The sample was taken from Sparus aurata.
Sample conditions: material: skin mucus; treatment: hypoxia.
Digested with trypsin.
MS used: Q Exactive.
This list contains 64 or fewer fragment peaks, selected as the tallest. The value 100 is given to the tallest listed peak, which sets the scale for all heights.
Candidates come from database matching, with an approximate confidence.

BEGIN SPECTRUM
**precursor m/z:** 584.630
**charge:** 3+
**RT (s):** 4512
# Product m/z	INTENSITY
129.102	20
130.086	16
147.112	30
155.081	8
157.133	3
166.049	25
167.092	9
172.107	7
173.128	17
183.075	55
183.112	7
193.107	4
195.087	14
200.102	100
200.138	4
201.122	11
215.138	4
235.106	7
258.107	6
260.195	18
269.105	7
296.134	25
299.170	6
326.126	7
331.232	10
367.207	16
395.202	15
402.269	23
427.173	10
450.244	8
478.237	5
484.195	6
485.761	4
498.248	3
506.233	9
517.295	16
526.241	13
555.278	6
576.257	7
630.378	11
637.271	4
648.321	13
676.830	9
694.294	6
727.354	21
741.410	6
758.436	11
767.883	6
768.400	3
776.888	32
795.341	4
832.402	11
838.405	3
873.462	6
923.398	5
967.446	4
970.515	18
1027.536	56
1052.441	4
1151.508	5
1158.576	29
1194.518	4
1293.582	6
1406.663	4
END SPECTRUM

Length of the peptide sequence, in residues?
Its length is 17 residues.

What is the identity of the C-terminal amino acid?
Lysine, i.e. K.

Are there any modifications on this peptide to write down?
No, nothing to report.

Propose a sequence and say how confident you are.
AQVTGHMGPDQLDAALK
Certainty: confident
Not ruled out: none

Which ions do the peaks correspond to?
129.10 [y1-H2O+], 130.09 [y1-NH3+], 147.11 [y1+], 155.08 [internal-GP], 167.09 [internal-GH-CO], 172.11 [a2+], 173.13 [internal-VT-CO], 183.08 [b2-NH3+], 183.11 [internal-VT-H2O], 195.09 [internal-GH], 200.10 [b2+], 201.12 [internal-VT], 258.11 [internal-DAA], 260.20 [y2+], 269.11 [internal-HM], 296.13 [internal-TGH], 299.17 [b3+], 326.13 [internal-GHM], 331.23 [y3+], 395.20 [internal-VTGH], 402.27 [y4+], 427.17 [internal-TGHM], 485.76 [y9++], 517.30 [y5+], 630.38 [y6+], 648.32 [y12++], 676.83 [y13++], 727.35 [y14++], 741.41 [y7-NH3+], 758.44 [y7+], 767.88 [y15-H2O++], 776.89 [y15++], 832.40 [y16-NH3++], 873.46 [y8+], 970.52 [y9+], 1027.54 [y10+], 1158.58 [y11+]